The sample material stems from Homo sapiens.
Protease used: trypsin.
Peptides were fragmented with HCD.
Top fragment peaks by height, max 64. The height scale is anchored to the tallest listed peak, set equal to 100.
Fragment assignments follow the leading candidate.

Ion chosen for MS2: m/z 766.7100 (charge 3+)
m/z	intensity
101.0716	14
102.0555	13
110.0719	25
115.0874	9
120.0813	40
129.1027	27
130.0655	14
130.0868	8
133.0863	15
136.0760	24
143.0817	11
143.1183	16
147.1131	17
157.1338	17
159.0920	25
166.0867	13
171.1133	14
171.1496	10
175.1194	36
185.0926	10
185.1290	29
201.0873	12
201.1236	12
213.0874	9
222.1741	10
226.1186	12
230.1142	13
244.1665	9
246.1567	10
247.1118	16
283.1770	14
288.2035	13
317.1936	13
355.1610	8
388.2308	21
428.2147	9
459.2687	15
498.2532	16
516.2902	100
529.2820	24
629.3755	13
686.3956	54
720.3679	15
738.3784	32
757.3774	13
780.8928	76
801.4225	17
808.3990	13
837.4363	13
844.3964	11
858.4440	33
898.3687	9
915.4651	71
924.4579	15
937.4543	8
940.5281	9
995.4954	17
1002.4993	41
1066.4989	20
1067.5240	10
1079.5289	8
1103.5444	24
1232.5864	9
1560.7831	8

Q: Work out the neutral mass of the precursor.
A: Using (m/z − 1.00728) × 3, the mass is 2297.108 Da.

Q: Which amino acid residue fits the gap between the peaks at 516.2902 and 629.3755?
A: A gap of 113.0853 fits leucine or isoleucine (L/I), residue mass 113.0841.

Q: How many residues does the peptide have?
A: 26 residues long.

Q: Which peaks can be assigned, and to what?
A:
mz,ion
175.12,y1 +R
246.16,y2 +A
317.19,y3 +A
388.23,y4 +A
459.27,y5 +A
516.29,y6 +G
629.38,y7 +L
686.40,y8 +G
801.42,y9 +N[+0.9840]
858.44,y10 +G
915.47,y11 +G
1002.50,y12 +S
1103.54,y13 +T
1232.59,y14 +E
185.13,b2 +LA
428.21,b5 +AGD
738.38,b9
924.46,b10 +W
995.50,b11 +A
720.37,b9-H2O
157.13,a2
115.09,int(AA-CO)
143.08,int(AA)
143.12,int(GL-CO)
171.11,int(GL)
201.09,int(AE)
102.06,imm(E)
159.09,imm(W)

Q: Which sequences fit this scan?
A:
1. LAAGDGPGVWAAETSGGN[+0.9840]GLGAAAAR | 99%